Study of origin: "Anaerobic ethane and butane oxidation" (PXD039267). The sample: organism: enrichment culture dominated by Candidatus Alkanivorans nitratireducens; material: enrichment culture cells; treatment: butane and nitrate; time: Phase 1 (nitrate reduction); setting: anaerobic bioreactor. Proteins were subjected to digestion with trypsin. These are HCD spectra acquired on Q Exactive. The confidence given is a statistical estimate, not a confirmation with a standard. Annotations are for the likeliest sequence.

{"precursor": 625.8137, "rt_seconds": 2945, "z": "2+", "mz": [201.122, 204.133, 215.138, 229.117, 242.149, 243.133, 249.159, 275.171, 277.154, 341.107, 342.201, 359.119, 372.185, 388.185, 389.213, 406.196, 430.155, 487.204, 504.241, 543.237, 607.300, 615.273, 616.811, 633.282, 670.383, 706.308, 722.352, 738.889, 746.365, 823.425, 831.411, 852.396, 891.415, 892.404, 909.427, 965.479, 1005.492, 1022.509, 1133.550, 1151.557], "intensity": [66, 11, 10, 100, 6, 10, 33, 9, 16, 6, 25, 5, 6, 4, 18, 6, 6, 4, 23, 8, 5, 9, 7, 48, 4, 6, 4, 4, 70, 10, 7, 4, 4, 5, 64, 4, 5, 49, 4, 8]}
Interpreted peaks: 201.12: a2 | 215.14: int. EL-CO | 229.12: b2 | 243.13: int. EL | 249.16: int. LY-CO | 275.17: y2 | 277.15: int. LY | 342.20: b3 | 359.12: int. DAGD | 372.19: y3-H2O | 388.19: int. ELY-H2O | 406.20: int. ELY | 615.27: y6-H2O | 616.81: precursor-H2O^2 | 633.28: y6 | 746.37: y7 | 891.42: y8-H2O | 892.40: y8-NH3 | 909.43: y8 | 1005.49: y9-NH3 | 1022.51: y9 | 1133.55: y10-H2O | 1151.56: y10
Candidates:
1. VELYIDAGDQK, 99%
Molecular formula: C55H87N13O20 | Matched intensity: 82% | Bond coverage: 6 of 10 | Measured neutral mass: 1249.613 Da | Order not fixed by the main ion series: D6-D9, Q10-K11